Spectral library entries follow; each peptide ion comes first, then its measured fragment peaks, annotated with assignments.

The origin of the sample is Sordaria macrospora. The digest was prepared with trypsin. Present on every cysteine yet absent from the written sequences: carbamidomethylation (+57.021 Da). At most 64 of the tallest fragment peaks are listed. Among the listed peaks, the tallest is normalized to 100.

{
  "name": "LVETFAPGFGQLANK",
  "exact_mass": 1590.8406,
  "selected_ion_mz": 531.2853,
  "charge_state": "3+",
  "productMz": [110.068, 120.081, 129.103, 130.087, 136.076, 147.113, 155.081, 173.129, 175.119, 185.129, 185.165, 196.363, 199.181, 201.124, 213.087, 213.160, 221.128, 226.119, 229.119, 244.130, 249.124, 250.163, 261.157, 294.181, 299.172, 302.150, 312.156, 314.183, 315.167, 320.161, 332.195, 333.155, 342.145, 360.155, 371.166, 378.165, 425.239, 431.195, 443.253, 445.279, 449.197, 466.254, 487.225, 496.278, 497.311, 514.302, 544.281, 544.773, 562.303, 572.316, 573.332, 600.318, 630.356, 643.347, 661.360, 671.349, 719.341, 755.412, 777.421, 783.443, 785.423, 834.448, 861.400, 931.500],
  "intensity": [14, 100, 40, 13, 34, 21, 20, 25, 25, 6, 51, 7, 8, 43, 11, 22, 6, 10, 12, 6, 10, 10, 23, 16, 9, 9, 7, 14, 9, 10, 22, 7, 8, 20, 13, 8, 7, 7, 7, 20, 8, 28, 12, 9, 10, 14, 10, 8, 7, 14, 7, 8, 47, 10, 12, 7, 8, 13, 26, 9, 8, 60, 10, 63],
  "label": ["", "imm(F)", "y1-H2O", "y1-NH3", "", "y1", "int. PG", "", "", "int. LA", "a2", "", "", "int. VE-CO", "", "b2", "int. TF-CO", "int. APG", "int. VE", "y2-NH3", "int. TF", "", "y2", "", "int. GQL", "int. PGF", "", "y3-H2O", "y3-NH3", "int. TFA", "y3", "int. FGQ", "", "int. ETF-H2O", "", "int. ETF", "b4-H2O", "", "b4", "y4", "", "y9(2+)", "", "", "", "", "", "", "", "b5-H2O", "y5", "int. PGFGQL", "y6", "b6-H2O", "b6", "", "", "", "y7", "", "", "y8", "", "y9"]
}
Est. probability: 99%

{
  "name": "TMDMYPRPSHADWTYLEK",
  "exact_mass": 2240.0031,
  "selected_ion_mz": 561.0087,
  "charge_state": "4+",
  "productMz": [157.097, 159.091, 167.081, 171.076, 171.113, 175.119, 187.090, 191.118, 196.393, 199.108, 199.180, 205.100, 212.103, 219.080, 227.102, 227.175, 233.095, 240.134, 247.074, 258.145, 267.116, 276.156, 345.214, 378.116, 389.241, 403.160, 448.248, 452.210, 452.274, 458.298, 475.249, 496.301, 547.309, 551.276, 552.302, 585.754, 653.349, 677.321, 684.392, 723.397, 761.370, 788.334, 798.430, 806.360, 809.388, 839.427, 847.370, 852.434, 895.486, 903.345, 903.411, 924.425, 948.467, 949.491, 954.456, 984.425, 1005.456, 1025.488, 1170.485, 1395.812, 1439.616, 1582.780, 1599.784, 1762.845],
  "intensity": [100, 9, 4, 18, 5, 5, 7, 11, 7, 10, 17, 60, 29, 30, 15, 8, 8, 6, 32, 14, 9, 12, 9, 6, 9, 6, 27, 16, 8, 4, 29, 4, 9, 4, 16, 8, 18, 17, 65, 11, 17, 10, 8, 13, 7, 27, 15, 8, 34, 5, 19, 6, 6, 22, 21, 6, 5, 24, 6, 14, 15, 4, 83, 22],
  "label": ["", "imm(W)", "", "", "", "", "", "", "", "", "", "a2", "", "", "", "", "b2", "", "", "y2-H2O", "", "y2", "", "int. MDM", "y3", "int. DWT", "", "", "", "", "", "", "", "", "y4", "", "y5", "", "", "", "", "", "", "", "", "y6", "", "", "", "", "", "", "", "", "y7", "", "", "y8", "", "", "", "y13-NH3", "y13", "y14"]
}
Est. probability: 99%

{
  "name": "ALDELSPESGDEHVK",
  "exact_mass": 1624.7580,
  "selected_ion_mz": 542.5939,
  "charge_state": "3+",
  "productMz": [129.102, 130.086, 147.113, 157.097, 157.133, 173.129, 181.060, 185.093, 185.128, 199.071, 199.107, 201.123, 215.140, 217.082, 223.155, 227.102, 229.118, 243.133, 245.076, 246.182, 267.108, 300.155, 301.792, 301.836, 312.156, 314.134, 330.168, 340.150, 358.160, 366.175, 383.240, 427.182, 429.199, 445.193, 481.220, 486.180, 490.231, 498.208, 512.281, 516.233, 526.188, 538.227, 597.258, 625.258, 627.308, 629.311, 684.332, 752.280, 754.292, 771.364, 823.362, 833.384, 839.307, 851.352, 882.397, 900.405, 938.382, 947.466, 961.433, 979.444, 997.459, 1066.464, 1084.490, 1197.567],
  "intensity": [3, 3, 6, 3, 78, 1, 1, 3, 18, 1, 5, 8, 3, 13, 5, 8, 6, 2, 43, 3, 2, 8, 2, 3, 5, 4, 3, 3, 23, 1, 5, 4, 5, 10, 2, 2, 2, 1, 9, 1, 3, 2, 2, 4, 2, 1, 14, 7, 1, 41, 1, 8, 1, 10, 7, 15, 4, 1, 1, 5, 100, 2, 28, 2],
  "label": ["y1-H2O", "y1-NH3", "y1", "int. SP-CO", "a2", "int. LS-CO", "", "int. SP", "b2", "int. ES-H2O", "int. PE-CO", "int. LS", "int. EL-CO", "int. ES", "", "int. PE", "int. LD", "int. EL", "int. DE", "y2", "int. EH", "b3", "", "", "int. ELS-H2O", "int. SPE", "int. ELS", "int. LDE-H2O", "int. LDE", "int. EHV", "y3", "", "b4", "int. DELS", "y13(3+)", "int. PESGD", "y9-H2O(2+)", "", "y4", "", "", "", "", "", "y5", "b6", "y6", "", "", "y7", "", "", "", "", "y8-H2O", "y8", "", "", "", "y9-H2O", "y9", "", "y10", "y11"]
}
Est. probability: 99%

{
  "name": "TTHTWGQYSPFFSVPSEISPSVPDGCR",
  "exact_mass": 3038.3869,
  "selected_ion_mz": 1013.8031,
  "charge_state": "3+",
  "productMz": [217.133, 245.128, 266.150, 296.125, 314.134, 332.160, 340.162, 392.169, 399.222, 427.222, 441.206, 444.199, 461.218, 479.227, 496.237, 514.251, 587.224, 604.250, 609.275, 627.291, 684.305, 703.322, 779.385, 790.345, 798.384, 812.368, 813.360, 842.362, 870.378, 887.403, 940.512, 941.512, 957.418, 974.436, 977.427, 980.454, 982.533, 1044.455, 1046.445, 1062.460, 1064.449, 1087.531, 1216.553, 1303.577, 1304.595, 1306.572, 1307.594, 1382.641, 1383.628, 1400.649, 1407.675, 1453.635, 1454.658, 1500.649, 1522.646, 1523.678, 1541.665, 1587.709, 1612.725, 1621.714, 1622.757, 1639.731, 1640.745, 1641.727],
  "intensity": [6, 7, 2, 6, 9, 2, 1, 21, 3, 4, 2, 1, 7, 4, 3, 5, 1, 27, 1, 2, 2, 1, 2, 2, 1, 5, 2, 1, 1, 38, 2, 5, 3, 38, 2, 1, 2, 11, 2, 14, 1, 13, 4, 4, 4, 3, 7, 1, 4, 100, 1, 2, 2, 1, 3, 7, 2, 2, 1, 3, 10, 4, 8, 4],
  "label": ["int. PF-CO", "int. PF", "", "int. PSE-H2O", "int. PSE", "int. SPF", "b3", "y3", "", "", "b4", "y8(2+)", "", "int. SPFF", "int. PSVPD", "int. PSEIS", "y5-NH3", "y5", "b5-H2O", "b5", "b6", "y6", "", "y7", "", "b7", "", "", "y8-NH3", "y8", "", "", "b8-H2O", "y9", "", "y18-H2O(2+)", "", "b9-H2O", "", "b9", "", "y10", "y11", "y12", "", "b11", "", "y13-H2O", "y13-NH3", "y13", "", "b12", "", "", "b13-H2O", "b13-NH3", "", "", "", "b14-H2O", "b14-NH3", "b14", "", ""]
}
Est. probability: 99%